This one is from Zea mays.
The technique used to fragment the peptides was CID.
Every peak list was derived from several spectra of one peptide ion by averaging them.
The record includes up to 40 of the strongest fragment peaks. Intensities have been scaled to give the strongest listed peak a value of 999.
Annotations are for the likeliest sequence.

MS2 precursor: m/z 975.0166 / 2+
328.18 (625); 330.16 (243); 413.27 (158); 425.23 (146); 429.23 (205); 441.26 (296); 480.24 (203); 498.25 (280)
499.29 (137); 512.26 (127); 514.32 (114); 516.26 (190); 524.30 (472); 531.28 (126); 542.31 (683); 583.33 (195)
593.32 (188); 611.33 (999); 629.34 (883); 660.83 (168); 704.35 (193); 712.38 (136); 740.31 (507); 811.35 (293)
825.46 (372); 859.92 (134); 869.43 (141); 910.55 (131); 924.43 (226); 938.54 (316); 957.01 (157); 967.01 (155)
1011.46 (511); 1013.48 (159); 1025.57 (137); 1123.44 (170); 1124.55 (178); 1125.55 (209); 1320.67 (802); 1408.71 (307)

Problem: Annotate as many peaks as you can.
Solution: 740.31 = y7 | 811.35 = y8 +A | 924.43 = y9 +L | 1011.46 = y10 +S | 1124.55 = y11 +I | 1320.67 = y13 +PV | 660.83 = y13(2+) | 704.35 = y14(2+) +S | 328.18 = b3 +VLD | 441.26 = b4 +L | 542.31 = b5 +T | 629.34 = b6 +S | 825.46 = b8 +PV | 938.54 = b9 +I | 1025.57 = b10 +S | 859.92 = y17-18(2+) | 524.30 = b5-18 | 611.33 = b6-18 | 413.27 = a4 | 514.32 = a5 | 910.55 = a9 | 330.16 = DLT internal | 1125.55 = y11 M+1

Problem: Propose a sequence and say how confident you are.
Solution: VLDLTSPVISLATC[+57.0215]ASSSK
Posterior probability: 0.99

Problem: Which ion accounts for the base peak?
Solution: mz=611.33; ion=b6-18; description=the first 6 residues (VLDLTS), charge 1+ after loss of water